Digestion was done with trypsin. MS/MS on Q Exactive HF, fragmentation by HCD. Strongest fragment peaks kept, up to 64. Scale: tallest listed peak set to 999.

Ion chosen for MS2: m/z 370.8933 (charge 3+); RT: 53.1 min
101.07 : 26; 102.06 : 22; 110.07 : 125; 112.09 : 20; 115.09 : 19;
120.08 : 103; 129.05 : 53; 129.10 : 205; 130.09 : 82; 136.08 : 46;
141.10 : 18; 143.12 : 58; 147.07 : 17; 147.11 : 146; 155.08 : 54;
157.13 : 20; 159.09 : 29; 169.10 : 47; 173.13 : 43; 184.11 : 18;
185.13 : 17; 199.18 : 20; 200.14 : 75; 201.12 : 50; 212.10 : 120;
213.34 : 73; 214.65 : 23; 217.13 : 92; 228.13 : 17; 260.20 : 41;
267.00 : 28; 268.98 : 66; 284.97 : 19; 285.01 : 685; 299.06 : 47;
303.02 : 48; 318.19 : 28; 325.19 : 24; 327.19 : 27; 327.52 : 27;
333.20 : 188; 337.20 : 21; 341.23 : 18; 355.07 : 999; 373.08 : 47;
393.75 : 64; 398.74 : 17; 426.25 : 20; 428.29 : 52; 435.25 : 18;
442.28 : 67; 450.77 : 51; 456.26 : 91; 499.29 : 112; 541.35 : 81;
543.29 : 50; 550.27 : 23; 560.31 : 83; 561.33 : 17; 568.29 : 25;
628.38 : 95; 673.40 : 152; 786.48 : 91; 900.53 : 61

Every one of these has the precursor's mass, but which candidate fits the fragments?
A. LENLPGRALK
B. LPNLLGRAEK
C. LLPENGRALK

(B)

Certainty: very high
Assigned peaks: 102.06 = imm. E, 112.09 = imm. R-NH3, 129.10 = y1-H2O, 130.09 = y1-NH3, 147.11 = y1, 325.19 = b3, 333.20 = y9^3+, 337.20 = y6^2+, 393.75 = y7^2+, 450.77 = y8^2+, 499.29 = y9^2+, 543.29 = y5-NH3, 560.31 = y5, 673.40 = y6, 786.48 = y7, 900.53 = y8